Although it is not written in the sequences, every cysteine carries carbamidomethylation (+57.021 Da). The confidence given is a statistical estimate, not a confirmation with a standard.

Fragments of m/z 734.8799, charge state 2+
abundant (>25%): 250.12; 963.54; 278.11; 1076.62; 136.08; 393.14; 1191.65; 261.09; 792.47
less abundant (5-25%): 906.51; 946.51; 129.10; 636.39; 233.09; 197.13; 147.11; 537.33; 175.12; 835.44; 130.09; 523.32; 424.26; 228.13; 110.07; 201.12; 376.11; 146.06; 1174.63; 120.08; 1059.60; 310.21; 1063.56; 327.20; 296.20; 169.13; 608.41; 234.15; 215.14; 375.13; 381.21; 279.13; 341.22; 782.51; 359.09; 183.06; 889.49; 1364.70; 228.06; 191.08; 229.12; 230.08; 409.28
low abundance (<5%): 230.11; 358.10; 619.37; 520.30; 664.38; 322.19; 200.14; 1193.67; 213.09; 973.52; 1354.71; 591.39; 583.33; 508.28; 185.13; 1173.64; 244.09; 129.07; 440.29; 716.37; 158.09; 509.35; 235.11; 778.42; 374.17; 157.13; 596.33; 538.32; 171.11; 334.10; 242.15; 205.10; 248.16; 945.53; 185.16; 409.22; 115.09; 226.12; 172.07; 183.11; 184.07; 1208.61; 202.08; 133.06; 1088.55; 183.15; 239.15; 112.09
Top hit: NYDLGNGVVRFSK - 0.99
Precursor mass error: -1.2 ppm | Bonds covered: 9 of 12 | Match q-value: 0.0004 | Observed mass: 1467.745 Da | Residues whose order the peaks leave open: G7-R10
Labelled peaks:
112.09 → immonium R-NH3
120.08 → immonium F
129.10 → y1-H2O
130.09 → y1-NH3
136.08 → immonium Y
147.11 → y1
171.11 → LG internal
172.07 → GN internal
201.12 → DL-CO internal
229.12 → DL internal
234.15 → y2
250.12 → a2
261.09 → b2-NH3
278.11 → b2
375.13 → b3-H2O
376.11 → b3-NH3
381.21 → y3
393.14 → b3
596.33 → y11²⁺
792.47 → y7
889.49 → y8-NH3
906.51 → y8
945.53 → y9-H2O
946.51 → y9-NH3
963.54 → y9
1059.60 → y10-NH3
1076.62 → y10
1088.55 → b10
1173.64 → y11-H2O
1174.63 → y11-NH3
1191.65 → y11
1354.71 → y12

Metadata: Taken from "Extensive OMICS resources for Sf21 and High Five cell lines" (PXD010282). The study's record names Spodoptera frugiperda and Trichoplusia ni. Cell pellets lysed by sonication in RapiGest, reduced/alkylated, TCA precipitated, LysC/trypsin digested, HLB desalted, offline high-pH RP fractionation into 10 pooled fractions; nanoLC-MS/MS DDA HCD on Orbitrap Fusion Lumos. Sample details: strain: Sf21; material: cells; extract: tryptic peptides, high pH reversed-phase prefractionated; method: MaxQuant Andromeda peak list, HCD FTMS. Digestion enzyme: trypsin. The peak lists were processed by MaxQuant, which moves fragments of known charge to their 1+ m/z.